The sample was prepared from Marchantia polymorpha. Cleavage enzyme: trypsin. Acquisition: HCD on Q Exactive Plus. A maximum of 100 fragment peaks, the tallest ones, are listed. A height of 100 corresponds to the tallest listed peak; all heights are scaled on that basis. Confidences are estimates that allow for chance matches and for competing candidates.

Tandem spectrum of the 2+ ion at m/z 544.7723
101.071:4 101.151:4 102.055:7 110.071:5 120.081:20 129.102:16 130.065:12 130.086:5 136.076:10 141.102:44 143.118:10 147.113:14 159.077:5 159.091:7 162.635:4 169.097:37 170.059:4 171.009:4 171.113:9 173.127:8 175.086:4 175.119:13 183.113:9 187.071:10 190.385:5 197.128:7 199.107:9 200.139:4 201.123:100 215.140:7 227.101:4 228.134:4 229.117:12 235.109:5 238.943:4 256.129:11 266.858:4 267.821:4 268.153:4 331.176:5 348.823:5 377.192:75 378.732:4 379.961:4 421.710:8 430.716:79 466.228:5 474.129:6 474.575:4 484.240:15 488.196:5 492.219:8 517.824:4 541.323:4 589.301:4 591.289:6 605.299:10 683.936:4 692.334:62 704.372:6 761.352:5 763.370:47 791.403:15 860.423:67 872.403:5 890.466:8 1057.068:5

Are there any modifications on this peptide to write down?
Yes, it bears oxidation on W8.

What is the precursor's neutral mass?
1087.530 Da, the result of (m/z minus 1.00728) times 2.

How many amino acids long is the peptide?
Residue count: 9.

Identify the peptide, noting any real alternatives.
{"DLPASIDW[Oxidation]R": 0.90}

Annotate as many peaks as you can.
141.102 PA-CO internal
159.077 AS internal
159.091 W immonium
169.097 PA internal
175.119 y1
201.123 a2
229.117 b2
256.129 PAS internal
377.192 y2
421.710 y7-H2O++
430.716 y7++
466.228 b5-H2O
484.240 b5
492.219 y3
605.299 y4
692.334 y5
763.370 y6
860.423 y7